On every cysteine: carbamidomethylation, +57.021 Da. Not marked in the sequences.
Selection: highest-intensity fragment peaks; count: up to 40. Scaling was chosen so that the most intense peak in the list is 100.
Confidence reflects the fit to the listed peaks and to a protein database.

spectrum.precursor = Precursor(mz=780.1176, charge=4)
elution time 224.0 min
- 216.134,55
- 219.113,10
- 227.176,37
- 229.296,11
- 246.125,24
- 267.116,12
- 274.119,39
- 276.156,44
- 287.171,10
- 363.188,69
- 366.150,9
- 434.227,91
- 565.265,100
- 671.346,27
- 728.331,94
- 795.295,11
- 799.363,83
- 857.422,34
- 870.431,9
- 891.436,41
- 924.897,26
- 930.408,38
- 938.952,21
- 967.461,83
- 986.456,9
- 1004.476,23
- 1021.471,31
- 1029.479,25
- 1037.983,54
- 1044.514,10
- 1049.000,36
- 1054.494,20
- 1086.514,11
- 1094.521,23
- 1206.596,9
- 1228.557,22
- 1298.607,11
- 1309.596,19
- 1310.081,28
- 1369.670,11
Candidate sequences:
1. LISWYDNEYGYSNRVVDLMAYMASKE	confident, 99%
Modifications: none
Chemical formula: C140H205N33O44S2
Calculated mass: 3116.4260 Da
Mass error: +4.9 ppm
Matched intensity: 77%
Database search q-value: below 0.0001
Observed mass: 3116.441 Da
Annotated peaks:
* 216.134 = internal SK
* 227.176 = b2
* 246.125 = internal SW-CO
* 274.119 = internal SW
* 276.156 = y2
* 287.171 = internal ASK
* 363.188 = y3
* 366.150 = internal MAY
* 434.227 = y4
* 565.265 = y5
* 728.331 = y6
* 799.363 = y7
* 857.422 = y15(2+)
* 930.408 = y8
* 938.952 = y16(2+)
* 967.461 = y17(2+)
* 1021.471 = b8
* 1029.479 = b17-NH3(2+)
* 1037.983 = b17(2+)
* 1049.000 = y18(2+)
* 1094.521 = b18(2+)
* 1309.596 = y22(2+)

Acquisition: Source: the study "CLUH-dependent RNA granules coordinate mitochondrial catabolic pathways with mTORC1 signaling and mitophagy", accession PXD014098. The sample originates from Mus musculus. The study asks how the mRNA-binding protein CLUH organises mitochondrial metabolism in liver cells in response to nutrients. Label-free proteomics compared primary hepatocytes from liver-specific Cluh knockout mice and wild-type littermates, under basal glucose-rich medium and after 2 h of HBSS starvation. Recorded for this sample: material: primary hepatocytes; genotype: liver-specific Cluh knockout. The protein sample was treated with trypsin for digestion. MS instrument: Q Exactive | fragmentation: HCD.